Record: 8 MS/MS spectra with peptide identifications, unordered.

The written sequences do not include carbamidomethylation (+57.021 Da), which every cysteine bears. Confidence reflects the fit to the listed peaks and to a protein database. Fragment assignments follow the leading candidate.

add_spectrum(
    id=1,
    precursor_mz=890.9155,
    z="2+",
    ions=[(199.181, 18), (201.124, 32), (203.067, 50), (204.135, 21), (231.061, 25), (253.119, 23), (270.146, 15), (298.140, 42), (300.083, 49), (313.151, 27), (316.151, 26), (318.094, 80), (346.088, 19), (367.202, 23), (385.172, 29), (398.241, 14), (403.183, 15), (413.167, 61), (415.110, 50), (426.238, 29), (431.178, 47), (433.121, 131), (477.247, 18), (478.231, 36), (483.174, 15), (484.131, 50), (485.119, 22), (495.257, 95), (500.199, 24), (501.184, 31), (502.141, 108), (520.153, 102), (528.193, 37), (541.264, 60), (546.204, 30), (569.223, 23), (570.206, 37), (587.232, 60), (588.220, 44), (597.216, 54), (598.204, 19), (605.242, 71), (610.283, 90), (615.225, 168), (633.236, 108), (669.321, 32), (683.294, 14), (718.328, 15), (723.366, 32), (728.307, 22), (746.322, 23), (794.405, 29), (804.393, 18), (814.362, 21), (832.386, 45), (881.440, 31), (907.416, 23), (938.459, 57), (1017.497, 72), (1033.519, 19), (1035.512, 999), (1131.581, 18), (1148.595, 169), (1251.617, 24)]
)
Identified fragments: 204.14 [y2 +GK], 367.20 [y3 +Y], 495.26 [y4 +Q], 610.28 [y5 +D], 723.37 [y6 +I], 794.41 [y7 +A], 881.44 [y8 +S], 938.46 [y9 +G], 1035.51 [y10 +P], 1148.60 [y11 +I], 203.07 [b2 +SD], 318.09 [b3 +D], 433.12 [b4 +D], 520.15 [b5 +S], 633.24 [b6 +I], 746.32 [b7 +I], 477.25 [y4-H2O], 478.23 [y4-NH3], 1017.50 [y10-H2O], 300.08 [b3-H2O], 415.11 [b4-H2O], 502.14 [b5-H2O], 615.23 [b6-H2O], 728.31 [b7-H2O], 605.24 [a6], 718.33 [a7], 201.12 [int. SI], 231.06 [int. DD], 298.14 [int. DSI-H2O], 313.15 [int. PGSA], 316.15 [int. DSI], 346.09 [int. DDD], 426.24 [int. PGSAI], 431.18 [int. DDSI], 541.26 [int. PGSAID]
ID: SDDDSIIPGSAIDQYGK
Estimated confidence: near certain
Modifications: none | Formula: C75H117N19O31 | Precursor error: +0.1 ppm | Taxon: Sordaria macrospora | Precursor neutral mass: 1779.816 Da | Residues the ladder does not order: S1-D2, G16-K17

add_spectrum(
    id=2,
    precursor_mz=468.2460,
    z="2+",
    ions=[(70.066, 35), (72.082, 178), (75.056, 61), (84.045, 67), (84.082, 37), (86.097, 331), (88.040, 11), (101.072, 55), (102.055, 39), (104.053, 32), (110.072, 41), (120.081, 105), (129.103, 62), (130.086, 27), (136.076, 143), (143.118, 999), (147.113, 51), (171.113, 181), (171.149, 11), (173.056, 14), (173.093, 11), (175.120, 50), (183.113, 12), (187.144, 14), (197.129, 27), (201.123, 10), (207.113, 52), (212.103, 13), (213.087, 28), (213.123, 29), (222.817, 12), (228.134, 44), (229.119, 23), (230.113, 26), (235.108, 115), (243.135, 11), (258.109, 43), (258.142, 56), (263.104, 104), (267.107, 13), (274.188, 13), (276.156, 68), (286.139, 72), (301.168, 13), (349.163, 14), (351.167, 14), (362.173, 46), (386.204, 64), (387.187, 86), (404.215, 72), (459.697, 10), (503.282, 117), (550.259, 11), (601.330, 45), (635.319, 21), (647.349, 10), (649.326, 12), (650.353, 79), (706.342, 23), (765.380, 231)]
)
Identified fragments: 147.11 [y1 +K], 276.16 [y2 +E], 404.22 [y3 +Q], 503.28 [y4 +V], 650.35 [y5 +F], 765.38 [y6 +D], 171.11 [b2 +GI], 286.14 [b3 +D], 129.10 [y1-H2O], 130.09 [y1-NH3], 386.20 [y3-H2O], 387.19 [y3-NH3], 143.12 [a2], 258.14 [a3], 201.12 [int. ID-CO], 228.13 [int. VQ], 229.12 [int. ID], 230.11 [int. QE-CO], 235.11 [int. DF-CO], 258.11 [int. QE], 263.10 [int. DF], 362.17 [int. DFV], 72.08 [immonium V], 84.05 [immonium E-H2O], 84.08 [immonium K-NH3], 86.10 [immonium L/I], 88.04 [immonium D], 101.07 [immonium Q], 102.06 [immonium E], 120.08 [immonium F]
ID: GIDFVQEK
Estimated confidence: near certain
Modifications: none | Formula: C42H66N10O14 | Precursor error: +1.5 ppm | Taxon: Sordaria macrospora | Precursor neutral mass: 934.477 Da | Residues the ladder does not order: G1-I2

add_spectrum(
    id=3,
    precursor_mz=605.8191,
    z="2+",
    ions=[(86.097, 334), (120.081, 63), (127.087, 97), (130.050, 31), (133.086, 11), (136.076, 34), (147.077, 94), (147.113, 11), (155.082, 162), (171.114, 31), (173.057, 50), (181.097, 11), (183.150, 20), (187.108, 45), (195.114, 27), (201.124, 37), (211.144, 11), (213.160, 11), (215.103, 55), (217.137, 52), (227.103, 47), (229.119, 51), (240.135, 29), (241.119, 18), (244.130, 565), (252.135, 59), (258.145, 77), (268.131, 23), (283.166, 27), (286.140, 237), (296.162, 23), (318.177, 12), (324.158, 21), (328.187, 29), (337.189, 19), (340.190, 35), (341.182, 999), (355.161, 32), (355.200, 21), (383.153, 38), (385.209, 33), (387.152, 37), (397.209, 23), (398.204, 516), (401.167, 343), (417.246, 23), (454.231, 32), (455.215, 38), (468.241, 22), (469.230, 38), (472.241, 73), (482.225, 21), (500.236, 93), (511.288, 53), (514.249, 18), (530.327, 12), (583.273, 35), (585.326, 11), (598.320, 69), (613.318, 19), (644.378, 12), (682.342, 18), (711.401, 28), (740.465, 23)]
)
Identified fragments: 147.08 [y1 +Q], 244.13 [y2 +P], 341.18 [y3 +P], 398.20 [y4 +G], 511.29 [y5 +L], 598.32 [y6 +S], 711.40 [y7 +L], 173.06 [b2 +DG], 286.14 [b3 +L], 401.17 [b4 +D], 500.24 [b5 +V], 613.32 [b6 +L], 130.05 [y1-NH3], 227.10 [y2-NH3], 324.16 [y3-NH3], 268.13 [b3-H2O], 383.15 [b4-H2O], 482.23 [b5-H2O], 682.34 [b7-H2O], 258.15 [a3], 472.24 [a5], 585.33 [a6], 127.09 [int. GP-CO], 155.08 [int. GP], 171.11 [int. GL], 187.11 [int. DV-CO], 195.11 [int. PP], 201.12 [int. LS], 213.16 [int. VL], 215.10 [int. DV], 229.12 [int. LD], 252.14 [int. GPP], 328.19 [int. LDV], 355.20 [int. SLGP], 385.21 [int. GLDV], 86.10 [immonium L/I]
ID: DGLDVLSLGPPQ
Estimated confidence: near certain
Modifications: none | Formula: C53H87N13O19 | Precursor error: -0.4 ppm | Taxon: Sordaria macrospora | Precursor neutral mass: 1209.624 Da | Residues the ladder does not order: D1-G2

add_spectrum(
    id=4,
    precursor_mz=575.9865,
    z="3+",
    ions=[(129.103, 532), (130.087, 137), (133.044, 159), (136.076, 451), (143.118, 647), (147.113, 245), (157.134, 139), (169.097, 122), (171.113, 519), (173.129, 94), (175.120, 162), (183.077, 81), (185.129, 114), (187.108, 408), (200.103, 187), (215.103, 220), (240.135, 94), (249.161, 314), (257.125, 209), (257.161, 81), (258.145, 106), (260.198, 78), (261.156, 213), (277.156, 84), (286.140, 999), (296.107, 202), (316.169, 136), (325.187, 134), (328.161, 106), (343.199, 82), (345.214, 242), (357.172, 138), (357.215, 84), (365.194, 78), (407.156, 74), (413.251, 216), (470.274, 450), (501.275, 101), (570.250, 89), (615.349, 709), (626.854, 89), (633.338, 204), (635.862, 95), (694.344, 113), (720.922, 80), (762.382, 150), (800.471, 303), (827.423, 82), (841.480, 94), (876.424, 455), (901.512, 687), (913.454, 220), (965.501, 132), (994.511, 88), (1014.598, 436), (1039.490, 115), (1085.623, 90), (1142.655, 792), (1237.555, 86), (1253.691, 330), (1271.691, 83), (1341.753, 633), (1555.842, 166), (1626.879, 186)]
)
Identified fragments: 147.11 [y1 +K], 261.16 [y2 +N], 615.35 [y6], 800.47 [y8 +GK], 901.51 [y9 +T], 1014.60 [y10 +I], 1085.62 [y11 +A], 1142.66 [y12 +G], 635.86 [y13++ +Q], 1341.75 [y14 +A], 720.92 [y15++ +V], 1555.84 [y16 +D], 1626.88 [y17 +A], 171.11 [b2 +VA], 286.14 [b3 +D], 129.10 [y1-H2O], 130.09 [y1-NH3], 343.20 [y3-NH3], 1253.69 [y13-NH3], 626.85 [y13-H2O++], 965.50 [b11-H2O], 143.12 [a2], 258.15 [a3], 157.13 [int. AI-CO], 169.10 [int. PA], 185.13 [int. AI], 187.11 [int. SV], 200.10 [int. AQ], 215.10 [int. DV], 257.13 [int. AQG], 328.16 [int. AQGA]
ID: VADVAQGAITGKPASVNK
Estimated confidence: near certain
Modifications: none | Formula: C74H128N22O25 | Precursor error: -2.6 ppm | Taxon: Sordaria macrospora | Precursor neutral mass: 1724.938 Da | Residues the ladder does not order: G11-K12, P13-V16

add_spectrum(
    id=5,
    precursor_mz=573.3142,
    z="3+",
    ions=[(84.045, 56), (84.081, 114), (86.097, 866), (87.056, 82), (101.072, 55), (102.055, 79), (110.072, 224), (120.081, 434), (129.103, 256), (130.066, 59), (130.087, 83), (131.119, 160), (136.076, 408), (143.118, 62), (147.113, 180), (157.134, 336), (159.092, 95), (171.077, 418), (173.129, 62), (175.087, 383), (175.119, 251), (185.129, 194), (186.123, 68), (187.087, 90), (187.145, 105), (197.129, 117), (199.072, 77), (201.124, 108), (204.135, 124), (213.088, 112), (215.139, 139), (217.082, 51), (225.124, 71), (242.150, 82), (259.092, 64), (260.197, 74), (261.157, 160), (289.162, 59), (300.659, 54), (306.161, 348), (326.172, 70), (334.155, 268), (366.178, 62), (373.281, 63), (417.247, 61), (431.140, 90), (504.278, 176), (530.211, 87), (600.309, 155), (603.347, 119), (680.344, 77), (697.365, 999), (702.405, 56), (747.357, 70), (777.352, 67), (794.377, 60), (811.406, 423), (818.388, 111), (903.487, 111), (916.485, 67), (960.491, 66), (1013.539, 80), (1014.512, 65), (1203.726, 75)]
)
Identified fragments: 147.11 [y1 +K], 260.20 [y2 +L], 373.28 [y3 +L], 187.15 [y3++], 603.35 [y10++], 600.31 [b6], 129.10 [y1-H2O], 130.09 [y1-NH3], 171.08 [b2-H2O], 84.05 [immonium E-H2O], 84.08 [immonium K-NH3], 86.10 [immonium L/I], 101.07 [immonium Q], 102.06 [immonium E], 120.08 [immonium F]
ID: STQVPSFLLEDQLLK
Estimated confidence: very likely
Modifications: none | Formula: C78H128N18O25 | Precursor error: -5.3 ppm | Taxon: Sordaria macrospora | Precursor neutral mass: 1716.921 Da | Residues the ladder does not order: S1-P5, F7-Q12

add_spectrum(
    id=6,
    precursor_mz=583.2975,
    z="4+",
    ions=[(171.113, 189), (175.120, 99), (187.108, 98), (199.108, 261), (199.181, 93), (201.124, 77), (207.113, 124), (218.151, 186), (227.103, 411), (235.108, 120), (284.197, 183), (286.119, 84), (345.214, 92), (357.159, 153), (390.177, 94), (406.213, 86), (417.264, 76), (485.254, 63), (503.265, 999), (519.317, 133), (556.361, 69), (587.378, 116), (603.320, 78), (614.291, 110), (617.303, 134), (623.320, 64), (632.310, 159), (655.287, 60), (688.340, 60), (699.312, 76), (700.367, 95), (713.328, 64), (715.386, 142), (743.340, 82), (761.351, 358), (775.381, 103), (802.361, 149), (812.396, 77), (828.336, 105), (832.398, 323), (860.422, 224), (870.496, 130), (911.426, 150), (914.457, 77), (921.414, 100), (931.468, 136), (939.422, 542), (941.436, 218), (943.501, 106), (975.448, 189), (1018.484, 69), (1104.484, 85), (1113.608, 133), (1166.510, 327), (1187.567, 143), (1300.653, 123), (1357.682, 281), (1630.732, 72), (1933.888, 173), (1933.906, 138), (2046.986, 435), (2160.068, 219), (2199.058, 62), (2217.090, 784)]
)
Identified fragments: 218.15 [y2 +AK], 406.21 [y4 +GM], 503.27 [y5 +P], 632.31 [y6 +E], 761.35 [y7 +E], 860.42 [y8 +V], 975.45 [y9 +D], 1104.48 [y10 +E], 1630.73 [y15], 1933.89 [y17 +FR], 2046.99 [y18 +L], 2160.07 [y19 +L], 2217.09 [y20 +G], 171.11 [b2 +LG], 284.20 [b3 +L], 914.46 [b16++], 201.12 [y2-NH3], 743.34 [y7-H2O], 199.11 [int. EP-CO], 227.10 [int. EP], 357.16 [int. PGMA], 417.26 [int. LFR]
ID: LGLLFRPADKDEDVEEPGMAK
Estimated confidence: near certain
Modifications: none | Formula: C102H164N26O34S | Precursor error: -0.6 ppm | Taxon: Sordaria macrospora | Precursor neutral mass: 2329.161 Da | Residues the ladder does not order: F5-R6, P7-D11, G18-M19, A20-K21

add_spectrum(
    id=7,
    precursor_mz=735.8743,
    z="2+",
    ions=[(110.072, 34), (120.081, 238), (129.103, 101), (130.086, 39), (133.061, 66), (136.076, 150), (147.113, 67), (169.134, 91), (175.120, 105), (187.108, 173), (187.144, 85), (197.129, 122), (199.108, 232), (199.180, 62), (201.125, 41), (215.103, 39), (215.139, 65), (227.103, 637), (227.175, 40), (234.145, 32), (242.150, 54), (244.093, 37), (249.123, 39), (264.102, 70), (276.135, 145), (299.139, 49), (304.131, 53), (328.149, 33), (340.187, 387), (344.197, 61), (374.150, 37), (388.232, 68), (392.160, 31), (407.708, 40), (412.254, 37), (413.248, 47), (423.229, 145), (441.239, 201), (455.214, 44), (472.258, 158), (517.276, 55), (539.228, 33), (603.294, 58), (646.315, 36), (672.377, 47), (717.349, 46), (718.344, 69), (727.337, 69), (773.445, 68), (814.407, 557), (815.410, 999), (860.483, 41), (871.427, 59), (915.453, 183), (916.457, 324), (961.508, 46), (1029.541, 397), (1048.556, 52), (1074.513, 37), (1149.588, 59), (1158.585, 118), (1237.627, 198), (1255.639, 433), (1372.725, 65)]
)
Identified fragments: 147.11 [y1 +K], 234.15 [y2 +S], 773.45 [y7], 860.48 [y8 +S], 961.51 [y9 +T], 1048.56 [y10 +S], 1149.59 [y11 +T], 129.10 [y1-H2O], 130.09 [y1-NH3], 472.26 [y9-H2O++], 304.13 [b3-H2O], 120.08 [immonium F]
ID: SSFTSTSPSEILSK
Estimated confidence: very likely
Modifications: none | Formula: C63H103N15O25 | Precursor error: +6.2 ppm | Taxon: Sordaria macrospora | Precursor neutral mass: 1469.734 Da | Residues the ladder does not order: S1-F3, P8-L12

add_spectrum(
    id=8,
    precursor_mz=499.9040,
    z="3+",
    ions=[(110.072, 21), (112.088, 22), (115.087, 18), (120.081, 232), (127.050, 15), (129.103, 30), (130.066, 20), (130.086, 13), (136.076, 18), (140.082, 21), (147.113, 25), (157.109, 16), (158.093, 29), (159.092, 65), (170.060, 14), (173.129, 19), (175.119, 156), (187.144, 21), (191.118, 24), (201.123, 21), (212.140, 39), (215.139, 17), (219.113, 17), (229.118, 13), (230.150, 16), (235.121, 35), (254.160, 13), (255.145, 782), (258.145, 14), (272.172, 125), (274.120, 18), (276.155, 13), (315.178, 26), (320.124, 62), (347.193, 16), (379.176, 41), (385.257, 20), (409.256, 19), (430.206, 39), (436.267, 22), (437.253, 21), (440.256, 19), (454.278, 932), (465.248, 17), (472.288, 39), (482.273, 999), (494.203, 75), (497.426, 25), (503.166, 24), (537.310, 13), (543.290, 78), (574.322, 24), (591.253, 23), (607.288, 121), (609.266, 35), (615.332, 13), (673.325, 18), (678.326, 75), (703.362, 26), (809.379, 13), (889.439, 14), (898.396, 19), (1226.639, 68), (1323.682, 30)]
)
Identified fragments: 147.11 [y1 +K], 276.16 [y2 +E], 347.19 [y3 +A], 574.32 [y5 +NL], 703.36 [y6 +E], 889.44 [y7 +W], 235.12 [b2 +HP], 379.18 [b4 +GS], 609.27 [b6 +TE], 129.10 [y1-H2O], 130.09 [y1-NH3], 258.15 [y2-H2O], 130.07 [y2-NH3++], 591.25 [b6-H2O], 110.07 [immonium H], 159.09 [immonium W]
ID: HPGSTEWENLAEK
Estimated confidence: very likely
Modifications: none | Formula: C65H96N18O23 | Precursor error: +0.4 ppm | Taxon: Sordaria macrospora | Precursor neutral mass: 1496.690 Da | Residues the ladder does not order: H1-P2, G3-S4, T5-E6, N9-L10

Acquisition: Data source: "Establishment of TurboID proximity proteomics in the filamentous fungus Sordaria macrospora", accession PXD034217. Species sampled: Sordaria macrospora. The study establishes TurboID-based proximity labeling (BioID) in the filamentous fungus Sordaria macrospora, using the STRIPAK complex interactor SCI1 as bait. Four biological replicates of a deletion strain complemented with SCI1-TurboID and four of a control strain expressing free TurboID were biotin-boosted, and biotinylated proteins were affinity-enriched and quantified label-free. Digestion protease: trypsin. The data come from Q Exactive HF. These are deconvoluted peaks, so an ion of higher charge, the precursor included, can appear at its 1+ m/z.